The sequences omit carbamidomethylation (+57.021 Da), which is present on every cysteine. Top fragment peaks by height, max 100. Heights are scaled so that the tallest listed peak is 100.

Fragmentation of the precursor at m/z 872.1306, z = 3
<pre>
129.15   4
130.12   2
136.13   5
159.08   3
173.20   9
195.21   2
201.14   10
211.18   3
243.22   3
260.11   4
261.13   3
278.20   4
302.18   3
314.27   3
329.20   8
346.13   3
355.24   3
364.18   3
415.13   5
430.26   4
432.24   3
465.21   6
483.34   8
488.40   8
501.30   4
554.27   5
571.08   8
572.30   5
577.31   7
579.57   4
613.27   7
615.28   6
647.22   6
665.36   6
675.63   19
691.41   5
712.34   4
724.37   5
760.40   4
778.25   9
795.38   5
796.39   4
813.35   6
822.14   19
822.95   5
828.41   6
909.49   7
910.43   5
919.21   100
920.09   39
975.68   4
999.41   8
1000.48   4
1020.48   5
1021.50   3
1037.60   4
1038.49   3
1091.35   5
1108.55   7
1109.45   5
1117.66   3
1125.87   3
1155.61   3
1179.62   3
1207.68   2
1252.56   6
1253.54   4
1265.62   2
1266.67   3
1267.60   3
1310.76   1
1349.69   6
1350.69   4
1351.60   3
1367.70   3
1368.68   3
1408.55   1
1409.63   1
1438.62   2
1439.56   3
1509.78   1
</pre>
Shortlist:
- EAYADDLPPPPVPPPAIKSPTVQSK - 90%
Calculated mass: 2613.3690 Da; Precursor error: +0.4 ppm; Explained intensity: 42%; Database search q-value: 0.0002; Protein: Roundabout homolog 1 (Robo1, O89026); Protein positions: 1435-1459; Order not shown by the fragments: E1-A2, A4-D6, P10-V12, P15-K25
Identified fragments: y18^2 = 919.21, y16^2 = 822.14, y13^2 = 675.63, b2 = 201.14, a2 = 173.20, b7 = 778.25, b6 = 665.36, y12 = 1252.56, b6-H2O = 647.22, y13 = 1349.69, imm(Y) = 136.13, y19^2 = 975.68, y13+i = 1350.69, y12+i = 1253.54, b3 = 364.18, y11 = 1155.61, b3-H2O = 346.13, b12 = 1265.62

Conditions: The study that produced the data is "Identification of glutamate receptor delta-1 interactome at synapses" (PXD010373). Sampled organism(s): Mus musculus. The sample: strain: Swiss; material: brain synaptic membrane fraction; time: postnatal day 15; extract: immunoprecipitation, on-bead tryptic digest. Proteins were proteolysed with trypsin. Instrument and fragmentation method: Orbitrap Fusion Lumos, HCD. Fragment tolerance: 0.5 m/z.